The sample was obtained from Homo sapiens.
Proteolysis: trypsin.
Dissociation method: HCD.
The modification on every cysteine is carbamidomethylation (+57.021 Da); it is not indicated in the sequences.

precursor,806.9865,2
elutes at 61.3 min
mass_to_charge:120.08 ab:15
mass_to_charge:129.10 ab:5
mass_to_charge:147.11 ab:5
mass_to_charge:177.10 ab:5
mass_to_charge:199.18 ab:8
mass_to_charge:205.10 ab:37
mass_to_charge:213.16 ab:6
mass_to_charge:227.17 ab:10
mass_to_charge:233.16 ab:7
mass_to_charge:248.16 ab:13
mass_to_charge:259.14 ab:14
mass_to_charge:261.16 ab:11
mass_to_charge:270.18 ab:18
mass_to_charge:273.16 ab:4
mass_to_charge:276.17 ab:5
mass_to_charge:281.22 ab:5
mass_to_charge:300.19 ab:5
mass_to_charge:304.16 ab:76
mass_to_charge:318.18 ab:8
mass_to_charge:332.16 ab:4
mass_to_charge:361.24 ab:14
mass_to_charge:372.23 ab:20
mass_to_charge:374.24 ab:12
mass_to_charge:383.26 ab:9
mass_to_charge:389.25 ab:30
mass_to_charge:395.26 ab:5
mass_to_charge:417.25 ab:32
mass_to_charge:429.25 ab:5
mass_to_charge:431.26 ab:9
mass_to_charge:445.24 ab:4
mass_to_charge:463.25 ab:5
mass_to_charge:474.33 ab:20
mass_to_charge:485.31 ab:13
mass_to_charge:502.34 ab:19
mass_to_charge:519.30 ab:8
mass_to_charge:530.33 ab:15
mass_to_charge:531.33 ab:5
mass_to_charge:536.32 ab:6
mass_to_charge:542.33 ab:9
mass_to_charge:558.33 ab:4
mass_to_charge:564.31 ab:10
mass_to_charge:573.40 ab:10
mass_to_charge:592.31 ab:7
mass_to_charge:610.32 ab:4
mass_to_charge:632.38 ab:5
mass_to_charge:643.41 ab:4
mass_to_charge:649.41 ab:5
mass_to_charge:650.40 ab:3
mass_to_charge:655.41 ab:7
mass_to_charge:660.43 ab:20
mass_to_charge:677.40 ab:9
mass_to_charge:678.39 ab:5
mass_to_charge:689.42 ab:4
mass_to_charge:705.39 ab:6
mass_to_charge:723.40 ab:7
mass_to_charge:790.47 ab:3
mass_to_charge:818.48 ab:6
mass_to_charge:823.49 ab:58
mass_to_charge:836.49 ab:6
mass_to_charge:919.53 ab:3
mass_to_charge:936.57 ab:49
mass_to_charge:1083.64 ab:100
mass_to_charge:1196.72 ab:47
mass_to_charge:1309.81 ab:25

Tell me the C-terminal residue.
K, lysine.

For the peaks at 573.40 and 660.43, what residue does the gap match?
Subtraction gives 87.03, which matches the residue mass of serine (S) (87.03).

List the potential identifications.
{"FGVLLFLYSVLLTK": "99%"}

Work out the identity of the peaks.
147.11 is y1, 248.16 is y2, 361.24 is y3, 474.33 is y4, 573.40 is y5, 660.43 is y6, 823.49 is y7, 936.57 is y8, 1083.64 is y9, 542.33 is y9++, 1196.72 is y10, 1309.81 is y11, 655.41 is y11++, 205.10 is b2, 304.16 is b3, 417.25 is b4, 530.33 is b5, 677.40 is b6, 129.10 is y1-H2O, 177.10 is a2, 276.17 is a3, 389.25 is a4, 502.34 is a5, 649.41 is a6, 199.18 is internal LL-CO, 213.16 is internal VL, 227.17 is internal LL, 233.16 is internal LF-CO, 261.16 is internal LF, 270.18 is internal GVL, 300.19 is internal SVL, 374.24 is internal LLF, 383.26 is internal GVLL, 463.25 is internal LYSV, 120.08 is imm(F)

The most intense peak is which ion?
m/z 1083.64 is assigned as y9, that is, the last 9 residues (FLYSVLLTK), charge 1+.

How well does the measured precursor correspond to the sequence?
Calculated m/z 806.9893 implies an error of -3.4 ppm.

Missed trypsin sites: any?
None were missed.

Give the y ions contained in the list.
y1, y2, y3, y4, y5, y6, y7, y8, y9, y10 and y11.